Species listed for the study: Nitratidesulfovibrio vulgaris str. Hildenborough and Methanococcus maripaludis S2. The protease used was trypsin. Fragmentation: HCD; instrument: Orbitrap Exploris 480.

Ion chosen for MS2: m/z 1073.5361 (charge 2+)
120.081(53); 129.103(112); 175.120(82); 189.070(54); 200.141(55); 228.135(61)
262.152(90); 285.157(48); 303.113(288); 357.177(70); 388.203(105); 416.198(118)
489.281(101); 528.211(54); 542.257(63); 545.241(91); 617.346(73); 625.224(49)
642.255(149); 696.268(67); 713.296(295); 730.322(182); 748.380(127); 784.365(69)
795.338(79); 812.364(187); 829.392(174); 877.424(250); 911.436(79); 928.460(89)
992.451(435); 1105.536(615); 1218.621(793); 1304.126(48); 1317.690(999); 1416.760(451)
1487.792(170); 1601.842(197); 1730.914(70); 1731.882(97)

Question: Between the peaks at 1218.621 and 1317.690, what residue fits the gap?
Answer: The gap comes to 99.069. The residue that fits is valine (V), residue mass 99.068.

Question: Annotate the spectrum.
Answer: y(11) at 1317.69, y(10) at 1218.62, y(9) at 1105.54, y(12) at 1416.76, y(8) at 992.45, b(7)-NH3 at 713.30, b(3) at 303.11, y(7) at 877.42, y(14) at 1601.84, b(8)-NH3 at 812.36, b(7) at 730.32, b(8) at 829.39, y(13) at 1487.79, b(6)-NH3 at 642.26, y(6) at 748.38, b(4) at 416.20, a(4) at 388.20, y(4) at 489.28, b(5) at 545.24, y(2) at 262.15, b(9) at 928.46, y(1) at 175.12, b(9)-NH3 at 911.44, y(5) at 617.35, int(NLE) at 357.18, int(NL) at 228.14, int(NL-CO) at 200.14, b(2) at 189.07, b(5)-NH3 at 528.21, int(NAV) at 285.16

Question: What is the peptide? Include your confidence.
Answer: GMNLENAVVIIDEMQNLSR, probability 0.99